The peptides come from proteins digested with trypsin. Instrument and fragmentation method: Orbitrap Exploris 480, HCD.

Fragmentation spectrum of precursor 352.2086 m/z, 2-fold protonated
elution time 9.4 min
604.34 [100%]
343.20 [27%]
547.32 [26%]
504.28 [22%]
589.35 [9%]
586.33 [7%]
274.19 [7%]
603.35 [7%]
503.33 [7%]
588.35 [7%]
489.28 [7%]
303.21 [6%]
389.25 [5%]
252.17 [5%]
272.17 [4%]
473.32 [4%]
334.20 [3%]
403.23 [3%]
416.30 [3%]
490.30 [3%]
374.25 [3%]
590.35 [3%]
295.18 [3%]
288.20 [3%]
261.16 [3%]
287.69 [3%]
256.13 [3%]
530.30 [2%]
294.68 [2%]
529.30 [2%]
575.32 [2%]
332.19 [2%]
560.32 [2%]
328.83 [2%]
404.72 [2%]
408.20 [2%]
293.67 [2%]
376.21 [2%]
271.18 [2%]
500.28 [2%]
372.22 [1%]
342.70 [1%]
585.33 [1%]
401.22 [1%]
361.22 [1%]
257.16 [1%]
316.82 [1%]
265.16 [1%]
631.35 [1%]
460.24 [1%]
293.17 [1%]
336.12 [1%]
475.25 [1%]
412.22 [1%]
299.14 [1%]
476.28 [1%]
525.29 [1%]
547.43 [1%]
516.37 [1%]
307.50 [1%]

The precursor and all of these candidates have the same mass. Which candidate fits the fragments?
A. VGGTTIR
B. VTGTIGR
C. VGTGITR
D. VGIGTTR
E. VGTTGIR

Option A. Count the b and y ions that match: 6 for A, 2 for B, 4 for C, 3 for D and 4 for E.

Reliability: 0.99
Marked peaks:
m/z 265.16: y5-H2O++
m/z 271.18: y2-NH3+
m/z 288.20: y2+
m/z 293.67: y6-H2O++
m/z 343.20: precursor-H2O++
m/z 372.22: y3-NH3+
m/z 389.25: y3+
m/z 490.30: y4+
m/z 529.30: b6+
m/z 530.30: y5-NH3+
m/z 547.32: y5+
m/z 586.33: y6-H2O+
m/z 604.34: y6+